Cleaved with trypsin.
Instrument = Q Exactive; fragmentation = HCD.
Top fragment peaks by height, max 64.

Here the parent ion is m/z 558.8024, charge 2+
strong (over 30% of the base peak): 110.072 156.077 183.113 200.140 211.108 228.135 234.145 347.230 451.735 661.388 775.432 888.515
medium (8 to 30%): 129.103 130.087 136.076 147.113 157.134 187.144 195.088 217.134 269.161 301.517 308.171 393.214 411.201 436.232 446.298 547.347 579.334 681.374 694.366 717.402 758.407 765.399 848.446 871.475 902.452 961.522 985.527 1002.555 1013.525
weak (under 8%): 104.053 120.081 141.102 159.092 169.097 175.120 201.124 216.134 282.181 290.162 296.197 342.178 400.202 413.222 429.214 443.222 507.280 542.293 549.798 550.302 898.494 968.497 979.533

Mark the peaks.
- 156.077: y1
- 269.161: y2
- 400.202: y3
- 681.374: y6
- 979.533: y9
- 195.088: b2
- 308.171: b3
- 436.232: b4
- 717.402: b7
- 848.446: b8
- 961.522: b9
- 290.162: b3-18
- 549.798: prec-18^2+
- 282.181: internal PAL
- 413.222: internal PALM
- 104.053: imm. M
- 110.072: imm. H
- 550.302: prec-18^2+ isotope

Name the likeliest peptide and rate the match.
* HGLQPALMIH: near certain

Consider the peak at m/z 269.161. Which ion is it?
m/z 269.161, ion y2, the last 2 residues (IH), charge 1+.